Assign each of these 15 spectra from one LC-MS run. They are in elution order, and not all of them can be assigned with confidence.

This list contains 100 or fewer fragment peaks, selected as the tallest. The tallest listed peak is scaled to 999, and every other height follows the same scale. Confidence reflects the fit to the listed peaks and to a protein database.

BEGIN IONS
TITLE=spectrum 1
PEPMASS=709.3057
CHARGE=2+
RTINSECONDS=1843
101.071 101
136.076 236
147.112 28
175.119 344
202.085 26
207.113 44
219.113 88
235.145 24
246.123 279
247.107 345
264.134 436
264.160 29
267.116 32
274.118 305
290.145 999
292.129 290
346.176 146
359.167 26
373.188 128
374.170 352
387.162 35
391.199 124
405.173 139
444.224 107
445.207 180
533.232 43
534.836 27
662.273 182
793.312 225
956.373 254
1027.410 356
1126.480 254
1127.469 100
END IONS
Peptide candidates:
* QYVAYMEQN[+0.9840]DR (prob. 99%)
PTMs: deamidation on N9
Chemical formula: C60H88N16O22S
Theoretical neutral mass: 1416.5980 Da
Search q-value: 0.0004
Measured neutral mass: 1416.597 Da
Order not shown by the fragments: Q1-Y2
Fragment ions: y1 175.119, y2 290.145, y3 405.173, y4 533.232, y5 662.273, y6 793.312, y7 956.373, y8 1027.410, y9 1126.480, b2 292.129, b3 391.199, y3-H2O 387.162, b2-H2O 274.118, b3-H2O 373.188, b3-NH3 374.170, b4-H2O 444.224, b4-NH3 445.207, a1 101.071, a2 264.134, Y immonium 136.076

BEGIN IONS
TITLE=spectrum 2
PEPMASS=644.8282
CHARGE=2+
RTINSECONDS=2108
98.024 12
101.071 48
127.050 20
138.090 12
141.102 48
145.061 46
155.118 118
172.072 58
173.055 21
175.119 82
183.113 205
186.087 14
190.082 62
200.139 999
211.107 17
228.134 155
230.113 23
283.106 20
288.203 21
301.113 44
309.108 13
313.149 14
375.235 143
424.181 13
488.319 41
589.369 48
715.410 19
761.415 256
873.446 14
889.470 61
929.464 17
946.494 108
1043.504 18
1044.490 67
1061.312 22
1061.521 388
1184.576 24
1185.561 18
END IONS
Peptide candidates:
* NLN[+0.9840]GQN[+0.9840]GTISLR (prob. 99%)
PTMs: deamidation on N3 and deamidation on N6
Chemical formula: C52H89N17O21
Theoretical neutral mass: 1287.6419 Da
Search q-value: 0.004
Measured neutral mass: 1287.642 Da
Order not shown by the fragments: N1-L2, N6-G7
Fragment ions: y1 175.119, y2 288.203, y3 375.235, y4 488.319, y5 589.369, y7 761.415, y8 889.470, y9 946.494, y10 1061.521, b2 228.134, y9-NH3 929.464, y10-H2O 1043.504, y10-NH3 1044.490, b2-NH3 211.107, a2 200.139, internal N[+0.9840]G-CO 145.061, internal N[+0.9840]G 173.055, internal GQ 186.087, internal N[+0.9840]GQ 301.113, Q immonium 101.071

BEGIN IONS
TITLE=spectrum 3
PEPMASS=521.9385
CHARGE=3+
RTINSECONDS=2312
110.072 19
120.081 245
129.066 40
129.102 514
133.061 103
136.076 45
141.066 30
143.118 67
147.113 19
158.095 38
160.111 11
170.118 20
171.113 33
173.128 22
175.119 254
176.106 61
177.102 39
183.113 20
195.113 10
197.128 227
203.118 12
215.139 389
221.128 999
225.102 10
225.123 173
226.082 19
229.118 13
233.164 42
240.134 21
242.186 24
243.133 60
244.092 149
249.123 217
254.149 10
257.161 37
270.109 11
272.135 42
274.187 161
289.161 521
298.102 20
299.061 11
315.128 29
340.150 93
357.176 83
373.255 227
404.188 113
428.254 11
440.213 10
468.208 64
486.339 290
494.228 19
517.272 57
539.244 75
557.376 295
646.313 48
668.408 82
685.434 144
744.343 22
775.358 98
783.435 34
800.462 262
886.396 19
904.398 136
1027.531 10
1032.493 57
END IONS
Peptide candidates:
* TFIGIKEEEIN[+0.9840]NR (prob. 99%)
PTMs: deamidation on N11
Chemical formula: C68H110N18O24
Theoretical neutral mass: 1562.7940 Da
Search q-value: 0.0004
Measured neutral mass: 1562.794 Da
Order not shown by the fragments: T1-F2, I3-I5
Fragment ions: y1 175.119, y2 289.161, y3 404.188, y4 517.272, y5 646.313, y6 775.358, y7 904.398, y8 1032.493, b2 249.123, y1-NH3 158.095, y2-NH3 272.135, y7-H2O 886.396, a2 221.128, internal IG-CO 143.118, internal IG 171.113, internal EI-CO 215.139, internal EI-H2O 225.123, internal IN[+0.9840] 229.118, internal IK 242.186, internal EI 243.133, F immonium 120.081

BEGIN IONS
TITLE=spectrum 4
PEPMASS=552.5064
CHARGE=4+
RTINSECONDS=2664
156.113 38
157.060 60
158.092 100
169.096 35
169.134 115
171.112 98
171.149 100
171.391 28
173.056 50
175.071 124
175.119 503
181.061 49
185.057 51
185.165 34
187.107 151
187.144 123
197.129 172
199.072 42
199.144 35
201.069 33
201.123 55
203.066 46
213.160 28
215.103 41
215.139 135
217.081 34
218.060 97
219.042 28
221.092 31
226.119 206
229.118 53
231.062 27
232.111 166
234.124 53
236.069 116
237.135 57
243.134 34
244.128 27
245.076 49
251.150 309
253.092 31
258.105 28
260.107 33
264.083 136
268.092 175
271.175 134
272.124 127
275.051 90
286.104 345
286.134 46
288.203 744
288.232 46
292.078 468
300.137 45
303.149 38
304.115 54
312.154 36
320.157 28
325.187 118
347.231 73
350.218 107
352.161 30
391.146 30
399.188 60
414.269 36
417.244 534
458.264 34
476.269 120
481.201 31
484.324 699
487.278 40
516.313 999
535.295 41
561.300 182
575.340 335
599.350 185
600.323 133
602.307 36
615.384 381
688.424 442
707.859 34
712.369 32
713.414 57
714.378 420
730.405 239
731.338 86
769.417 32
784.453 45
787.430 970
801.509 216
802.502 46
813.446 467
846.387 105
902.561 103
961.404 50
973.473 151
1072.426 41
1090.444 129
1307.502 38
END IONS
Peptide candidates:
* LHVHDEN[+0.9840]N[+0.9840]EC[+57.0215]GIGDVVEIR (prob. 98%)
PTMs: deamidation on N7, deamidation on N8 and carbamidomethylation on C10
Chemical formula: C91H143N27O35S
Theoretical neutral mass: 2205.9961 Da
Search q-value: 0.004
Measured neutral mass: 2205.996 Da
Order not shown by the fragments: L1-H2, C10-G11
Fragment ions: y1 175.119, y2 288.203, y3 417.244, y4 516.313, y5 615.384, y6 730.405, y7 787.430, b2 251.150, b3 350.218, b4 487.278, b5 602.307, b6 731.338, b7 846.387, b8 961.404, b8^2 481.201, b9 1090.444, b11 1307.502, y1-NH3 158.092, y2-NH3 271.175, y7-H2O 769.417, b9-H2O 1072.426, internal GDV 272.124, internal VHD 352.161

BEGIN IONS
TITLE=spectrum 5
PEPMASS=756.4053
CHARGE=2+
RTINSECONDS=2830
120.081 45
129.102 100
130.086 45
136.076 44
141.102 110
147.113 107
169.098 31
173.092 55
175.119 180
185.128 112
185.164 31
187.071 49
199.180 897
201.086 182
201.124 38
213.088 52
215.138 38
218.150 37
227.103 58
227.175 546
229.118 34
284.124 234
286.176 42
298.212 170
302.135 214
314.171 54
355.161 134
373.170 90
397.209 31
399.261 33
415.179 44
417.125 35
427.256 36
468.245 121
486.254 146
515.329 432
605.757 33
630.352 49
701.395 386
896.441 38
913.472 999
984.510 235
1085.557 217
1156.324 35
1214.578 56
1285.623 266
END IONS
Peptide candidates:
* LIAETAPDAN[+0.9840]NLLR (prob. 95%)
PTMs: deamidation on N10
Chemical formula: C65H110N18O23
Theoretical neutral mass: 1510.7991 Da
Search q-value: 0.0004
Measured neutral mass: 1510.796 Da
Order not shown by the fragments: P7-D8, N11-L13
Fragment ions: y1 175.119, y4 515.329, y5 630.352, y6 701.395, y8 913.472, y9 984.510, y10 1085.557, b2 227.175, b3 298.212, b4 427.256, y8-NH3 896.441, a2 199.180, a4 399.261, internal AP-CO 141.102, internal AP 169.098, internal TA 173.092, internal IA 185.128, internal DA 187.071, internal AE 201.086, internal PD 213.088, internal APD 284.124, internal AET 302.135, internal IAE 314.171, internal APDA 355.161, internal AETA 373.170

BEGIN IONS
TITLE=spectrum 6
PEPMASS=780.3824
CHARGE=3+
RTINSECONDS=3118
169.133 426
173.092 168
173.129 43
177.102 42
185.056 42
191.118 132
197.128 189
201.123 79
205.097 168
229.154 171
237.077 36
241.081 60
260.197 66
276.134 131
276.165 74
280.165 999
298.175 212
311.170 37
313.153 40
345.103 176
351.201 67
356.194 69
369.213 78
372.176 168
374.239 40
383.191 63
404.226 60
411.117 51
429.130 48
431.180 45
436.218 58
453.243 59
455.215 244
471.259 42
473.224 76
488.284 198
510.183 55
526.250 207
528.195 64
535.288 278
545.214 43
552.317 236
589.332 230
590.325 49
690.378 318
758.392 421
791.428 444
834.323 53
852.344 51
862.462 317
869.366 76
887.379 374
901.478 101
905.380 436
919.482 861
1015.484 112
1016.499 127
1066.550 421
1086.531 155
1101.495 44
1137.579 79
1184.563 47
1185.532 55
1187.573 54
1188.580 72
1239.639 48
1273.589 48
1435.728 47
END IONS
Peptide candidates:
* NN[+0.9840]DTVTTSAPVTAFGATTTNNIK (prob. 75%)
* N[+0.9840]NDTVTTSAPVTAFGATTTNNIK (prob. 25%)
Measured neutral mass: 2338.125 Da
Fragment ions for the leading candidate: y2 260.197, y3 374.239, y4 488.284, y5 589.332, y6 690.378, y7 791.428, y8 862.462, y9 919.482, y10 1066.550, y11 1137.579, b3 345.103, b5 545.214, b9 905.380, b11 1101.495, b13 1273.589, y4-NH3 471.259, y9-H2O 901.478, b5-NH3 528.195, b9-H2O 887.379, b12-NH3 1185.532, internal PV-CO 169.133, internal TA 173.092, internal TV-CO 173.129, internal FG-CO 177.102, internal PV 197.128, internal TV 201.123, internal FG 205.097, internal AFG 276.134, internal PVT-H2O 280.165, internal PVT 298.175, internal APVT 369.213, internal N[+0.9840]DTV 431.180

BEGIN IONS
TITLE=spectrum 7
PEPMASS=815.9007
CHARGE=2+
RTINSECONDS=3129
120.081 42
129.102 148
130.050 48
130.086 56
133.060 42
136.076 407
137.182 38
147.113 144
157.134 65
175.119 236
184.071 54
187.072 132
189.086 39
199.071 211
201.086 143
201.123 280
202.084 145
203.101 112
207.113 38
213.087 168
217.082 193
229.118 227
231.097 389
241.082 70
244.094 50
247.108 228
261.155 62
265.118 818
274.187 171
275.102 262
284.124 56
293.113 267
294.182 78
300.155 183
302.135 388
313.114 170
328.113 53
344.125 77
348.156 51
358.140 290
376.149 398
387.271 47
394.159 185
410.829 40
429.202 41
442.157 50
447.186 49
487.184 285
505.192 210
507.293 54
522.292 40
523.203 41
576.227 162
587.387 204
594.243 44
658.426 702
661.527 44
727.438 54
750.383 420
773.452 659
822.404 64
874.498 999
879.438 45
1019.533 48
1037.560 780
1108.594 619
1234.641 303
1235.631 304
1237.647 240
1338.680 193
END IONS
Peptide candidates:
* EYTEAYTN[+0.9840]ASLIVR (prob. 99%)
PTMs: deamidation on N8
Chemical formula: C72H111N17O26
Theoretical neutral mass: 1629.7886 Da
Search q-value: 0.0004
Measured neutral mass: 1629.787 Da
Order not shown by the fragments: E1-Y2, S10-L11
Fragment ions: y1 175.119, y2 274.187, y3 387.271, y5 587.387, y6 658.426, y7 773.452, y8 874.498, y9 1037.560, y10 1108.594, y11 1237.647, y12 1338.680, b2 293.113, b3 394.159, b4 523.203, b5 594.243, b2-H2O 275.102, b3-H2O 376.149, b4-H2O 505.192, b5-H2O 576.227, a2 265.118, internal N[+0.9840]A 187.072, internal TN[+0.9840]-CO 189.086, internal TN[+0.9840]-H2O 199.071, internal EA 201.086, internal SL 201.123, internal TE-CO 203.101, internal TE-H2O 213.087, internal TN[+0.9840] 217.082, internal TE 231.097, internal TEA-H2O 284.124, internal TEA 302.135, Y immonium 136.076

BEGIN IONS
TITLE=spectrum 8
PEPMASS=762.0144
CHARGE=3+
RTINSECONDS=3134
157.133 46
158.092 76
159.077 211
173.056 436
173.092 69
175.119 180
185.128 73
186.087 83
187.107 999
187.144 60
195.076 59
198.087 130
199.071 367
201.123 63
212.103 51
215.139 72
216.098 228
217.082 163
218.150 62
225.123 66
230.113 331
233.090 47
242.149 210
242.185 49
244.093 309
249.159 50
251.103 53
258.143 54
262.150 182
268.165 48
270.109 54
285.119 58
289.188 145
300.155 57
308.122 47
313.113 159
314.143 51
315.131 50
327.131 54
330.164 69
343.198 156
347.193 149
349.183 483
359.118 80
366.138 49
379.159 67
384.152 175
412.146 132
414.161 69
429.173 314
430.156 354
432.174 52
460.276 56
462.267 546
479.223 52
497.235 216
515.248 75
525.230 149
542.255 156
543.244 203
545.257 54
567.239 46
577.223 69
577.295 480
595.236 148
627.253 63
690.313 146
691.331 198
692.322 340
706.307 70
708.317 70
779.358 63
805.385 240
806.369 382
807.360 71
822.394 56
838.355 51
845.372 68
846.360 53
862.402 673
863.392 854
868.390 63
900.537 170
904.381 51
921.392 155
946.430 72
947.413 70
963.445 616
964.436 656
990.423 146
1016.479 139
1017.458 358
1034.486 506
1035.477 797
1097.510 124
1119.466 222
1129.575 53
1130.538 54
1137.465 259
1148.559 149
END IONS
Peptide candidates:
* N[+0.9840]GAN[+0.9840]AIYSGASEIATGNNDLSSR (prob. 98%)
PTMs: deamidation on N1 and deamidation on N4
Chemical formula: C92H146N28O40
Theoretical neutral mass: 2283.0251 Da
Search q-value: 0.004
Measured neutral mass: 2283.021 Da
Order not shown by the fragments: N1-G2, S8-A10, S11-E12
Fragment ions: y1 175.119, y2 262.150, y3 349.183, y4 462.267, y5 577.295, y6 691.331, y7 805.385, y8 862.402, y9 963.445, y10 1034.486, b2 173.056, b3 244.093, b4 359.118, b5 430.156, b6 543.244, b7 706.307, b10 921.392, b12 1137.465, y1-NH3 158.092, y8-NH3 845.372, y9-NH3 946.430, y10-H2O 1016.479, y10-NH3 1017.458, y11-H2O 1129.575, y11-NH3 1130.538, b5-H2O 412.146, b6-H2O 525.230, b10-NH3 904.381, b11-H2O 990.423, b12-H2O 1119.466, a3 216.098, a6 515.248, internal AI-CO 157.133, internal AS 159.077, internal AT 173.092, internal AI 185.128, internal SE-H2O 199.071, internal LS 201.123, internal ATG-H2O 212.103, internal SE 217.082, internal ATG 230.113, internal YS-H2O 233.090, internal YS 251.103, internal N[+0.9840]AI 300.155, internal YSG 308.122, internal GAN[+0.9840]A 315.131, internal SEI 330.164, internal IATG 343.198, internal YSGA 379.159

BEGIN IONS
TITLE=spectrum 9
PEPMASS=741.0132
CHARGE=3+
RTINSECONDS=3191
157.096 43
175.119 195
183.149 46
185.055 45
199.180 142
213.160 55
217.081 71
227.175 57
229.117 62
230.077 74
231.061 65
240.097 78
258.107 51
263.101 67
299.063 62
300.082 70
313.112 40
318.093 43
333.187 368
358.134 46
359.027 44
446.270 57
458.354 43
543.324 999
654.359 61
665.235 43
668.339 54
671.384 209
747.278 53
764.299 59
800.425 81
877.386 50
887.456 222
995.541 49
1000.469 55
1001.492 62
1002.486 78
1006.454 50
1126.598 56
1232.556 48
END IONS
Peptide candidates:
* FDGNAC[+57.0215]VLLN[+0.9840]NN[+0.9840]SEQPIGTR (prob. 30%)
* FDGNAC[+57.0215]VLLNN[+0.9840]N[+0.9840]SEQPIGTR (prob. 25%)
* FDGNAC[+57.0215]VLLNNN[+0.9840]SEQPIGTR selected as M+1 (prob. 20%)
* FDGNAC[+57.0215]VLLN[+0.9840]N[+0.9840]NSEQPIGTR (prob. 10%)
Measured neutral mass: 2220.018 Da
Fragment ions for the leading candidate: y1 175.119, y3 333.187, y4 446.270, y5 543.324, y6 671.384, y7 800.425, y8 887.456, y9 1002.486, b2 263.101, b6 665.235, b7 764.299, b8 877.386, y6-NH3 654.359, b7-NH3 747.278, internal LL-CO 199.180, internal VL 213.160, internal SE 217.081, internal LL 227.175, internal LN[+0.9840] 229.117, internal N[+0.9840]N 230.077, internal EQ-H2O 240.097, internal EQ 258.107, internal DGNA 358.134

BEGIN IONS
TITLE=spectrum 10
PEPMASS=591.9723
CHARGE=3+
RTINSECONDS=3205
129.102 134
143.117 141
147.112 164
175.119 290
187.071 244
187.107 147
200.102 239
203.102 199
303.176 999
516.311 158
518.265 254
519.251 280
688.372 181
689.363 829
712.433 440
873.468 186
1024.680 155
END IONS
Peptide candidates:
* ADISSDQIAAIGITN[+0.9840]QR (prob. 90%)
PTMs: deamidation on N15
Chemical formula: C73H124N22O29
Theoretical neutral mass: 1772.8905 Da
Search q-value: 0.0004
Measured neutral mass: 1772.895 Da
Order not shown by the fragments: A1-D2, I3-A9, A10-I11, G12-I13, T14-N15
Fragment ions: y1 175.119, y2 303.176, y4 519.251, y6 689.363, y8 873.468, b2 187.071

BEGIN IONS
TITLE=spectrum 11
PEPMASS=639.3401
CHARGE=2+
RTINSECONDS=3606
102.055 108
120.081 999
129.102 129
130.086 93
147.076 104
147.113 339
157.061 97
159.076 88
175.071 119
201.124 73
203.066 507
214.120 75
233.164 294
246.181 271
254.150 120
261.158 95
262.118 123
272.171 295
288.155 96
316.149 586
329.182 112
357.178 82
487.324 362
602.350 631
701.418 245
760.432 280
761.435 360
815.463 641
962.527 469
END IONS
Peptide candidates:
* SDLFNVN[+0.9840]AGIVK (prob. 99%)
PTMs: deamidation on N7
Chemical formula: C57H92N14O19
Theoretical neutral mass: 1276.6663 Da
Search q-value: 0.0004
Measured neutral mass: 1276.666 Da
Order not shown by the fragments: S1-D2, A8-I10
Fragment ions: y1 147.113, y2 246.181, y5 487.324, y6 602.350, y7 701.418, y8 815.463, y9 962.527, b2 203.066, b3 316.149, y1-H2O 129.102, y1-NH3 130.086, a2 175.071, a3 288.155, internal NV 214.120, internal LF-CO 233.164, internal LF 261.158, internal FN 262.118, internal N[+0.9840]AGI 357.178, F immonium 120.081

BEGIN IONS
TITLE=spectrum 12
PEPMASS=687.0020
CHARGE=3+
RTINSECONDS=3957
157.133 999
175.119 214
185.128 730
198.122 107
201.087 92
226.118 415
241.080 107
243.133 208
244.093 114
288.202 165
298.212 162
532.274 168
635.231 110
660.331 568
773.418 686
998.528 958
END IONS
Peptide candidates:
* ALLEFDDQEPQLQN[+0.9840]EIR (prob. 95%)
PTMs: deamidation on N14
Chemical formula: C89H139N23O33
Theoretical neutral mass: 2057.9906 Da
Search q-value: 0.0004
Measured neutral mass: 2057.984 Da
Order not shown by the fragments: A1-L2, E4-E9, P10-Q11, N14-E15
Fragment ions: y1 175.119, y2 288.202, y4 532.274, y5 660.331, y6 773.418, y8 998.528, b2 185.128, b3 298.212, a2 157.133, internal PQ-CO 198.122, internal PQ 226.118, internal LE 243.133, internal DQ 244.093

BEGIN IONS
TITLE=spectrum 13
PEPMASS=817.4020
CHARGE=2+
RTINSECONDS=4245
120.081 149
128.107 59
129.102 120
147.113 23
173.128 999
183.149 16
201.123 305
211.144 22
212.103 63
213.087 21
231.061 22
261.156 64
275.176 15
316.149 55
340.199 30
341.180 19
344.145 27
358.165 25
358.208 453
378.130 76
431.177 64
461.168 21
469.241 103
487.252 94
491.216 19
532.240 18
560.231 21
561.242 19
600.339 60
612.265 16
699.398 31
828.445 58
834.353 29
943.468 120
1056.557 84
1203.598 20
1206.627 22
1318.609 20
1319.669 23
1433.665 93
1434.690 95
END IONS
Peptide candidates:
* TVDDFIN[+0.9840]EVIEPNK (prob. 99%)
PTMs: deamidation on N7
Chemical formula: C72H112N16O27
Theoretical neutral mass: 1632.7883 Da
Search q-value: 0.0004
Measured neutral mass: 1632.789 Da
Order not shown by the fragments: T1-V2
Fragment ions: y1 147.113, y2 261.156, y3 358.208, y4 487.252, y5 600.339, y6 699.398, y7 828.445, y8 943.468, y9 1056.557, y12 1433.665, b2 201.123, b3 316.149, b4 431.177, y1-H2O 129.102, y3-H2O 340.199, y3-NH3 341.180, y4-H2O 469.241, b5-H2O 560.231, a2 173.128, internal PN 212.103, internal DD 231.061, internal N[+0.9840]EV 344.145, internal DDF 378.130, internal DDFI 491.216, F immonium 120.081

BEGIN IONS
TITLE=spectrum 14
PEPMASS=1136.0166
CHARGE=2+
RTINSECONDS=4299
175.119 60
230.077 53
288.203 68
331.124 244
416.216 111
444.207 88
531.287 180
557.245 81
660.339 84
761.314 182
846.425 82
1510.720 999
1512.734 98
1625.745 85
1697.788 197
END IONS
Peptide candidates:
* TN[+0.9840]NLMADPEGSFFSVEGGEIR (prob. 45%)
* TNN[+0.9840]LMADPEGSFFSVEGGEIR (prob. 45%)
Measured neutral mass: 2270.019 Da
Fragment ions for the leading candidate: y1 175.119, y2 288.203, y5 531.287, y6 660.339, y8 846.425, y14 1510.720, y15 1625.745, b3 331.124, b4 444.207, b7 761.314, b5-H2O 557.245, a4 416.216, internal N[+0.9840]N 230.077

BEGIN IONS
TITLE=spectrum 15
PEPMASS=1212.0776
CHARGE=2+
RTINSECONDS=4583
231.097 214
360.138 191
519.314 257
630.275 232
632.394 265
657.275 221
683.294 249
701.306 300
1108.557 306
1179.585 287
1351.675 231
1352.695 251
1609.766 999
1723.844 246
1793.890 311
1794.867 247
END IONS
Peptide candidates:
* TEEQAAAIEQ[+0.9840]TAASMEQ[+0.9840]LTATVK (prob. 85%)
PTMs: deamidation on Q10 and deamidation on Q17
Chemical formula: C100H167N25O42S
Theoretical neutral mass: 2422.1421 Da
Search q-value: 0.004
Measured neutral mass: 2422.141 Da
Order not shown by the fragments: T1-E2, Q4-A6, E9-Q10, T11-A12, S14-Q17, T19-K23
Fragment ions: y5 519.314, y6 632.394, y10 1108.557, y11 1179.585, y13 1351.675, y15 1609.766, y17 1793.890, b2 231.097, b3 360.138, b6 630.275, b7 701.306, b7-H2O 683.294

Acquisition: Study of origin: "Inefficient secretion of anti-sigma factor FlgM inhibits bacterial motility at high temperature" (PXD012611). Origin (species): Escherichia coli. Sample details: run type: fraction series; material: cells; pool: peptides of all growth temperatures (37°C and 42°C); extract: high pH reversed-phase peptide fraction. Proteins were proteolysed with trypsin. The peptides were measured on Q Exactive.